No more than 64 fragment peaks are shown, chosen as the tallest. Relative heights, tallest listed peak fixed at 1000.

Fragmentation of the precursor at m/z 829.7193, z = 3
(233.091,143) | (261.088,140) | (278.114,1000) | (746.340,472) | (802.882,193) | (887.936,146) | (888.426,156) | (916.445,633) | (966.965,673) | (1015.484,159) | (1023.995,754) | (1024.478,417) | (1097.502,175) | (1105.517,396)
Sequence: YNYNTGGILNNSQDSDDRLTAR, 90%
PTMs: none
Elemental formula: C102H159N33O40
Calculated monoisotopic mass: 2486.1422 Da
Error: -2.5 ppm
Matched intensity: 84%
Backbone bonds with an ion: 7 of 21
Neutral mass: 2486.136 Da
Order not fixed by the main ion series: Y1-N2, G7-I8, N10-R22
Annotated peaks: 746.340 y13(2+), 802.882 y14(2+), 887.936 y16(2+), 916.445 y17(2+), 966.965 y18(2+), 1023.995 y19(2+), 1105.517 y20(2+), 278.114 b2, 1015.484 y19-NH3(2+), 261.088 b2-NH3

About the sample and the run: Experimental condition: organism: biofilm bacterial community (Sphingomonas, Caulobacter, Acidovorax); material: biofilm scraped from pool wall; setting: storage pool for radioactive materials in a nuclear facility. Digest: trypsin. Source instrument: Q Exactive HF.